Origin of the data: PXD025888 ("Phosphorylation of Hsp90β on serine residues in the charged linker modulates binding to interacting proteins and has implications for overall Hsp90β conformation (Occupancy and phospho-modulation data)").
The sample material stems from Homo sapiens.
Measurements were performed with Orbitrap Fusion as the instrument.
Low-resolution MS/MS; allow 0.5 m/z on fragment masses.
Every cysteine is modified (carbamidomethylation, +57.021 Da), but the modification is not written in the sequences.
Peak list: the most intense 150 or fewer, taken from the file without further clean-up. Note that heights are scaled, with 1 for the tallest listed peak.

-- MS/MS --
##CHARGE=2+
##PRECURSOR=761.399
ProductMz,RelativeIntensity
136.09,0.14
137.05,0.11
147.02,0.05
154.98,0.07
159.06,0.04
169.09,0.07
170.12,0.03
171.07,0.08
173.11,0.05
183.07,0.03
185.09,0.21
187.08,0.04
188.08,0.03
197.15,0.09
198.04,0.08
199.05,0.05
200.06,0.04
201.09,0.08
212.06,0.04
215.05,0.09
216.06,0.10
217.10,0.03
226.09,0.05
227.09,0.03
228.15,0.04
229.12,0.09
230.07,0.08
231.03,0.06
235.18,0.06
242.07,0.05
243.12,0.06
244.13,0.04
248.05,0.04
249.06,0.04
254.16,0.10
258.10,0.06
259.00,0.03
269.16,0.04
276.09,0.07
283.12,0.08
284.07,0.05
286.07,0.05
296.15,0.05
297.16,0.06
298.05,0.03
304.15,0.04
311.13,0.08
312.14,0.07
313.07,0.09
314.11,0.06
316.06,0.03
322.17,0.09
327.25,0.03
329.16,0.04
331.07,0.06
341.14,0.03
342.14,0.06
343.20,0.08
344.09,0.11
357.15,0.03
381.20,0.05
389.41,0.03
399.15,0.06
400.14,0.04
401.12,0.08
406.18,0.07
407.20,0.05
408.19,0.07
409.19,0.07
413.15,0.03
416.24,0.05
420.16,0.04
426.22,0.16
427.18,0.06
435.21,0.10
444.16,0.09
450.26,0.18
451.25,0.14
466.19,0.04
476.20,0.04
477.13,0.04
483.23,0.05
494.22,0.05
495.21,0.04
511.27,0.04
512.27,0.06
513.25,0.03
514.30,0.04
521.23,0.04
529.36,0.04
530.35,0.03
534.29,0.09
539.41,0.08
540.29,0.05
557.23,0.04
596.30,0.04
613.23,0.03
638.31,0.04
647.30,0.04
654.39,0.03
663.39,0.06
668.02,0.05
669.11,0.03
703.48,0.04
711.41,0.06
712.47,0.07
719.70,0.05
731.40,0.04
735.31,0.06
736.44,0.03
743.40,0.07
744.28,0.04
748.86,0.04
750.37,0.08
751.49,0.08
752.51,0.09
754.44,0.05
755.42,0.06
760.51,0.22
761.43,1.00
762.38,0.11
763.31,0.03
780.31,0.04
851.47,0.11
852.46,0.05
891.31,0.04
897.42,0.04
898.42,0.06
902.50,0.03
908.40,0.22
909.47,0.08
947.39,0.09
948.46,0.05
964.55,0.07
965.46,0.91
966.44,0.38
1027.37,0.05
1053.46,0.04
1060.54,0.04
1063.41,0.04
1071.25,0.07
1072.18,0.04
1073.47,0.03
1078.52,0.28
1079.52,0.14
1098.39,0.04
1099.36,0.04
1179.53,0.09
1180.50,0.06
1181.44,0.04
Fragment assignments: 185.09 (y1+ +R[Label:13C(6)15N(4)]) | 322.17 (y2+ +H) | 435.21 (y3+ +I) | 534.29 (y4+ +V) | 663.39 (y5+ +E) | 750.37 (y6+ +S) | 851.47 (y7+ +T) | 908.40 (y8+ +G) | 965.46 (y9+ +G) | 1078.52 (y10+ +L) | 1179.53 (y11+ +T) | 229.12 (b2+ +LD) | 343.20 (b3+ +N) | 444.16 (b4+ +T) | 557.23 (b5+ +L) | 304.15 (y2-H2O+) | 1060.54 (y10-H2O+) | 596.30 (b6-H2O+) | 201.09 (a2+) | 426.22 (b4-H2O+ or y7++) | 752.51 (precursor-H2O++) | 852.46 (y7+ 13C) | 909.47 (y8+ 13C) | 966.44 (y9+ 13C) | 1079.52 (y10+ 13C) | 1180.50 (y11+ 13C)
Proposed peptides:
1) LDNTLGGTSEVIHR[Label:13C(6)15N(4)] [very high, 99%]
Calculated monoisotopic mass: 1520.7822 Da | Observed mass: 1520.783 Da | Order not fixed by the main ion series: L1-D2